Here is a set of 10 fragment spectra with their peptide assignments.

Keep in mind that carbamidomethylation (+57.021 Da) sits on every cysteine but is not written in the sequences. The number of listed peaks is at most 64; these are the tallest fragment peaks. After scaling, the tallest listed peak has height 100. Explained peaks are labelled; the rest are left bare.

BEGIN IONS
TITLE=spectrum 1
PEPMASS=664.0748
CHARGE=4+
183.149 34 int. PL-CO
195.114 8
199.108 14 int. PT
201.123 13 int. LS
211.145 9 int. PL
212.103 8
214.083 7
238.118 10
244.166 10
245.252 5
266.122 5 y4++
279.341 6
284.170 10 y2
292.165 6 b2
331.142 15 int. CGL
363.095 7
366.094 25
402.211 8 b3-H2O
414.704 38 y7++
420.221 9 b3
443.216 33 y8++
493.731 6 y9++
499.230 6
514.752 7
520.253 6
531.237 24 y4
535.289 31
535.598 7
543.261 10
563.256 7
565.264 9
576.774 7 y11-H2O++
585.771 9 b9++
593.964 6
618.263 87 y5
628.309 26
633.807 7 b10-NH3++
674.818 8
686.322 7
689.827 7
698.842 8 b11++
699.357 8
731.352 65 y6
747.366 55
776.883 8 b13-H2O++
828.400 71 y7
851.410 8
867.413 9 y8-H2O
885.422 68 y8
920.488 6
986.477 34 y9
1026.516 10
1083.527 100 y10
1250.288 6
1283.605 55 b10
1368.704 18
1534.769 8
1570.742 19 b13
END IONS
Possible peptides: {"KYQKEEFCGLLSSPTGPLSSCHK": 0.99}
Mods: only the fixed ones
Elemental formula: C115H181N31O37S2
Error: +0.9 ppm
Matched intensity: 69%
Order taken from the database: K1-Y2, K4-G9, S20-C21, H22-K23

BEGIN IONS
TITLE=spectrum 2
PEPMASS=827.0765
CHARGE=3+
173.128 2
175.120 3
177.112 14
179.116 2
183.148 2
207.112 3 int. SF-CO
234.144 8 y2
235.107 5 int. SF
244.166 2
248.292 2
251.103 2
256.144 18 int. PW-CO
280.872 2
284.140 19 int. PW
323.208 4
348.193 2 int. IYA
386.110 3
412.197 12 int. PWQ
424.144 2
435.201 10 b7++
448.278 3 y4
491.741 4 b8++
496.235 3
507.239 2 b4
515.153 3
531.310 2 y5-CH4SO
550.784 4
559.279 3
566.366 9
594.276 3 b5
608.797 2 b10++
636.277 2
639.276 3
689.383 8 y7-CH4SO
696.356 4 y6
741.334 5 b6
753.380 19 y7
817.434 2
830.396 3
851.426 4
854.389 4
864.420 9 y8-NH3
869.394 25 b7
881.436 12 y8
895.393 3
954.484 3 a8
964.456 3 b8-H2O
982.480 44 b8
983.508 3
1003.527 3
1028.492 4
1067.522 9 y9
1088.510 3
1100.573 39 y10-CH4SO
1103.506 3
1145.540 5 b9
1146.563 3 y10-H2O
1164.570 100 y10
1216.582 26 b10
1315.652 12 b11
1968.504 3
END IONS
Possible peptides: {"KAFCSFQIYAVPWQGTM(ox)TLSK": 0.99}
Mods: oxidation on M17
Elemental formula: C114H171N27O31S2
Error: +0.0 ppm
Matched intensity: 81%
Order taken from the database: K1-C4, T16-M17, T18-L19, S20-K21

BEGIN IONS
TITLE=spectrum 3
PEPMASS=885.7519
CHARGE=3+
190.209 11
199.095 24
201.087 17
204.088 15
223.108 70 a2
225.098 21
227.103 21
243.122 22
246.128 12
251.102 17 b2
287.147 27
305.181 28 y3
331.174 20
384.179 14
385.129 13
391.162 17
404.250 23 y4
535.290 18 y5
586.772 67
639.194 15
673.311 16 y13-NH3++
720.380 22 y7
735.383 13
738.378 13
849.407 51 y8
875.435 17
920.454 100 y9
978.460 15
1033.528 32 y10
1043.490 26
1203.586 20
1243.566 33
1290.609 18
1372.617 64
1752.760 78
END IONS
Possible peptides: {"YSPEFQQHLYEAELAENAMVGTK": 0.90}
Mods: none
Elemental formula: C118H175N29O39S
Error: +0.6 ppm
Matched intensity: 38%
Order taken from the database: Y1-S2, P3-E13, N17-A18, G21-K23

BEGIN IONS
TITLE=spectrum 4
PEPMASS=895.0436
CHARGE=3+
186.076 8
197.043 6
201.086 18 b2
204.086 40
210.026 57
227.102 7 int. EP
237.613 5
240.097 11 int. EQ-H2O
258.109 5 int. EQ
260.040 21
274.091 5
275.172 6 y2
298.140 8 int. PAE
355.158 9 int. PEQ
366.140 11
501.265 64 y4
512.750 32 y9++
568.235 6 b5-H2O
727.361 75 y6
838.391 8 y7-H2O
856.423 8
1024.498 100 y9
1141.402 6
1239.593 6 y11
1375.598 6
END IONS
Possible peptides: {"EAEQQACSHGCWSQPAEPEPEQK": 0.90}
Mods: only the fixed ones
Elemental formula: C110H163N33O42S2
Error: +0.6 ppm
Matched intensity: 67%
Order taken from the database: E1-A2, E3-W12, S13-Q14, P15-E17, P18-E19, P20-E21, Q22-K23

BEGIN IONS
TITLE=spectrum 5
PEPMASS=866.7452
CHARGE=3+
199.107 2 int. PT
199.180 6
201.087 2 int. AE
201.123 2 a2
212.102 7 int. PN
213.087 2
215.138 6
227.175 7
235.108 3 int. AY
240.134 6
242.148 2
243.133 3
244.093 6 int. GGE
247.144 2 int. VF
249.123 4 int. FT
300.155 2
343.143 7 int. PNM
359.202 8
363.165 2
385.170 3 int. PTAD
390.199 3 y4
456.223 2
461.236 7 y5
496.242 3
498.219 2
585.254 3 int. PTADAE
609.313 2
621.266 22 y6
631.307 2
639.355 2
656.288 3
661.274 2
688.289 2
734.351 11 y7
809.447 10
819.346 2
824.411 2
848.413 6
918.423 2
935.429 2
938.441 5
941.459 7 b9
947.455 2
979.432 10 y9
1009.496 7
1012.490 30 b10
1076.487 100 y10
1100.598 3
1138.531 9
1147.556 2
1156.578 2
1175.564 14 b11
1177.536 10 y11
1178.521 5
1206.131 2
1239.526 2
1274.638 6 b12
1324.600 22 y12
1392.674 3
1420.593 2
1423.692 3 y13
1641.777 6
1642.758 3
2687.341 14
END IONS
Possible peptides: {"VEKPTADAEAYVFTPNMICAGGEK": 0.90}
Mods: only the fixed ones
Elemental formula: C113H176N28O38S2
Error: -0.2 ppm
Matched intensity: 64%
Order taken from the database: V1-E9, N16-M17, G21-K24

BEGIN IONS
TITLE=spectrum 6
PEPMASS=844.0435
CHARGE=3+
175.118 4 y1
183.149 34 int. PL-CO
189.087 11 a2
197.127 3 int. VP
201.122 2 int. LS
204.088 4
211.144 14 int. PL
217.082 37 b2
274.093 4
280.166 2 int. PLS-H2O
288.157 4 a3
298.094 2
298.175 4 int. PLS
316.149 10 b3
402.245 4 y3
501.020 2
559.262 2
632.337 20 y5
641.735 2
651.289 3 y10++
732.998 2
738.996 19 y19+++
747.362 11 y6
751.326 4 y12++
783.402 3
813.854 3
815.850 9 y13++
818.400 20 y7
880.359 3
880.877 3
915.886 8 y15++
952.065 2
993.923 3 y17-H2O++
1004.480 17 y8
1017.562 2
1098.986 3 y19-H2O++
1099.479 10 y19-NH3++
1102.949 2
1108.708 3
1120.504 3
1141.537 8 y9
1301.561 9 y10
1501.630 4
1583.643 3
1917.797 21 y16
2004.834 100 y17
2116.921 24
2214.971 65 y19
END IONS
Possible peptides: {"TDVPLSSAEEAECHWADTELNR": 0.99}
Mods: only the fixed ones
Elemental formula: C105H160N30O41S
Error: +0.3 ppm
Matched intensity: 86%
Order taken from the database: T1-D2, P4-L5, A8-E9, A11-E12, T18-E19, L20-N21

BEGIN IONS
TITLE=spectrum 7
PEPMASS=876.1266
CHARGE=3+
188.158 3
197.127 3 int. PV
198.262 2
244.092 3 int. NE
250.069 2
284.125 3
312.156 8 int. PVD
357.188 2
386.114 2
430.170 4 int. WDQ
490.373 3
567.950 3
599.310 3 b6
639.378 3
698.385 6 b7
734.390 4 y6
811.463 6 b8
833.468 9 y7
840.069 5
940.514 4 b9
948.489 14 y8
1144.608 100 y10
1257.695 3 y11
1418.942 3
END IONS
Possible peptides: {"VGKNEAVLEWDQLPVDVQNGFIR": 0.90}
Mods: none
Elemental formula: C118H184N32O36
Error: +1.1 ppm
Matched intensity: 85%
Order taken from the database: V1-A6, W10-Q12, P14-V15, Q18-R23

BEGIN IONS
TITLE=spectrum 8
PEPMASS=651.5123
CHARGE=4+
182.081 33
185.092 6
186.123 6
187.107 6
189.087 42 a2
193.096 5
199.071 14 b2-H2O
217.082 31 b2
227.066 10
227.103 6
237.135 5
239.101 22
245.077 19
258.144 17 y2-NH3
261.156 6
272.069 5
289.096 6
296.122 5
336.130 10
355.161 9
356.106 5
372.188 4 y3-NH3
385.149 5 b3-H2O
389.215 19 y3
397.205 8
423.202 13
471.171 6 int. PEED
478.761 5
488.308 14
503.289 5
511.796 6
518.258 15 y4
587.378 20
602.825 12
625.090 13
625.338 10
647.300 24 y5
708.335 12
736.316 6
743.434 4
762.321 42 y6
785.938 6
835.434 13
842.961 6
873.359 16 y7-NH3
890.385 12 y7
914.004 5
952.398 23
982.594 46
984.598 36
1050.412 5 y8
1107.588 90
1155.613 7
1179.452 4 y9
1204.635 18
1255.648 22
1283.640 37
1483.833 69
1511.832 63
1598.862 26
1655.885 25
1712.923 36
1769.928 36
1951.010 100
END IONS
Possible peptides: {"DTWVEHWPEEDECQDEENQK": 0.90}
Mods: only the fixed ones
Elemental formula: C109H151N29O44S
Error: +0.4 ppm
Matched intensity: 21%
Order taken from the database: D1-T2, W3-D11, N18-K20

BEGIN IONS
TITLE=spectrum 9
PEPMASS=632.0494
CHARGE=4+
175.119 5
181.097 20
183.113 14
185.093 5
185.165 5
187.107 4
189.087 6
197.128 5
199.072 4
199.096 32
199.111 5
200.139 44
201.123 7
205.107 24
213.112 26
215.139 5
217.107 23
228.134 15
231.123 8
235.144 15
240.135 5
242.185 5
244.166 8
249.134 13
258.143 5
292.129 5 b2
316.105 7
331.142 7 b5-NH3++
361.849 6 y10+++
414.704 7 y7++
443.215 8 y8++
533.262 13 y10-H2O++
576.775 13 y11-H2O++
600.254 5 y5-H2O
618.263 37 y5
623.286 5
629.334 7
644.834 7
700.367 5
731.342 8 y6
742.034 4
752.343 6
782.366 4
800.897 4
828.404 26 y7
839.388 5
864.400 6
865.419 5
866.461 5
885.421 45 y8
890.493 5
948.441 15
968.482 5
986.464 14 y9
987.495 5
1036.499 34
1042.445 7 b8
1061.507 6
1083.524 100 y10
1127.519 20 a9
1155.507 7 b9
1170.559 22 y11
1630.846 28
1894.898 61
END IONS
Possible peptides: {"YQKEEFCGLLSSPTGPLSSCHK": 0.90}
Mods: only the fixed ones
Elemental formula: C109H169N29O36S2
Error: -1.6 ppm
Matched intensity: 39%
Order taken from the database: Y1-Q2, K3-G8, L10-S11, S18-K22

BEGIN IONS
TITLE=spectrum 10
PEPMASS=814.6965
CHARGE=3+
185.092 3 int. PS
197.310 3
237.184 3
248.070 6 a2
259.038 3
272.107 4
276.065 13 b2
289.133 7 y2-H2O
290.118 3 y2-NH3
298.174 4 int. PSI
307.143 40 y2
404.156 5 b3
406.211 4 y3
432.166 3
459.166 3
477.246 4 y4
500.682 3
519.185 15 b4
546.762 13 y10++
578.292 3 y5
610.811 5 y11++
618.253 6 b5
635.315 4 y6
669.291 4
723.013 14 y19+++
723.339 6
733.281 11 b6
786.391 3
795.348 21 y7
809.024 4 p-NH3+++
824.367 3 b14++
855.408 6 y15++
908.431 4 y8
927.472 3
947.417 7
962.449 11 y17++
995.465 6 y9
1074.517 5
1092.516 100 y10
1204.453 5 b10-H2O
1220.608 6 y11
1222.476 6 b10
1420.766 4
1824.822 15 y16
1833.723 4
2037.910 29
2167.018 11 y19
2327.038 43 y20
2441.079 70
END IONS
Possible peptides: {"DCKDVDECSLKPSICGTAVCK": 0.99}
Mods: only the fixed ones
Elemental formula: C97H164N28O37S4
Error: -0.7 ppm
Matched intensity: 72%
Order taken from the database: E7-L10, C20-K21

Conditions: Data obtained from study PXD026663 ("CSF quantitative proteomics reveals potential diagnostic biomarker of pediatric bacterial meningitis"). Sample from Homo sapiens. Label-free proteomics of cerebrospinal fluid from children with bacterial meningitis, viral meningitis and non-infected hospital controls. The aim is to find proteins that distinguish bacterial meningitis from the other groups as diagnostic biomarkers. Digestion enzyme: trypsin. For these measurements the instrument was Q Exactive. Fragment peaks have been charge-reduced to 1+ wherever their charge could be determined.